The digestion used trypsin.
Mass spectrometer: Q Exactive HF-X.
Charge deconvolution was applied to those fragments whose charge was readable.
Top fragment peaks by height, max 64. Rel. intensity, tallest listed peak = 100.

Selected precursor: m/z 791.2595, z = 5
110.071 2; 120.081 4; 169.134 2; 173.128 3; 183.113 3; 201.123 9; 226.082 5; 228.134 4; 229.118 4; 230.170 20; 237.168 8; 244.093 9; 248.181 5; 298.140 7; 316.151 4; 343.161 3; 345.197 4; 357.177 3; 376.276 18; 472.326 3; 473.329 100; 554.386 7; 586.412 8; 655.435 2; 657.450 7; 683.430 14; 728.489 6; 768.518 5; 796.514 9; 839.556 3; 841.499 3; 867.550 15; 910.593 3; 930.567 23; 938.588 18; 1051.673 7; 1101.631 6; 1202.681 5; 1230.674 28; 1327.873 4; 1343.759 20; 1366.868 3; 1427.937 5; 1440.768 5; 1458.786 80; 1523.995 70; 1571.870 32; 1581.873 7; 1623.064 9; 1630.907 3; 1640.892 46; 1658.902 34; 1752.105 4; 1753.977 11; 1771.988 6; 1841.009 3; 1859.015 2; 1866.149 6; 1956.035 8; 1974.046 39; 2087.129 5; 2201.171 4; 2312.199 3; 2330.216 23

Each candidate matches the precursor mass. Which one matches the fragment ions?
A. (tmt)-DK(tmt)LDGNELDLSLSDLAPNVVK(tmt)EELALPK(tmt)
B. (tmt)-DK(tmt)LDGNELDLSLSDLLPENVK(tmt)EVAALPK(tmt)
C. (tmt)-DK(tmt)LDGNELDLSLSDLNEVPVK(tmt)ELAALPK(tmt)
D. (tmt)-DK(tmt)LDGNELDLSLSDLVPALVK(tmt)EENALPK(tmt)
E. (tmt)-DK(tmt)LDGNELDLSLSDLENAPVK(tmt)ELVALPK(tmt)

Candidate C.

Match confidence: almost certain, 99%
Peak assignments: 376.276 is y1 +K(tmt), 473.329 is y2 +P, 237.168 is y2^2, 586.412 is y3 +L, 657.450 is y4 +A, 728.489 is y5 +A, 1327.873 is y8 +K(tmt)EL, 1523.995 is y10 +PV, 1623.064 is y11 +V, 1752.105 is y12 +E, 1866.149 is y13 +N, 345.197 is b1 +(tmt)-D, 930.567 is b4 +K(tmt)LD, 1101.631 is b6 +GN, 1230.674 is b7 +E, 1343.759 is b8 +L, 1458.786 is b9 +D, 1571.870 is b10 +L, 1658.902 is b11 +S, 1771.988 is b12 +L, 1859.015 is b13 +S, 1974.046 is b14 +D, 2087.129 is b15 +L, 2201.171 is b16 +N, 2330.216 is b17 +E, 655.435 is y8-H2O^2, 867.550 is y12-H2O^2, 1440.768 is b9-H2O, 1640.892 is b11-H2O, 1753.977 is b12-H2O, 1841.009 is b13-H2O, 1956.035 is b14-H2O, 2312.199 is b17-H2O, 1202.681 is a7, 1630.907 is a11, 173.128 is int LS-CO, 183.113 is int LS-H2O, 201.123 is int LS, 226.082 is int NE-H2O, 228.134 is int LN, 229.118 is int LD, 244.093 is int NE, 298.140 is int DLS-H2O, 316.151 is int DLS, 343.161 is int DLN, 357.177 is int NEL, 554.386 is int PVK(tmt), 683.430 is int PVK(tmt)E, 796.514 is int PVK(tmt)EL, 230.170 is whole tag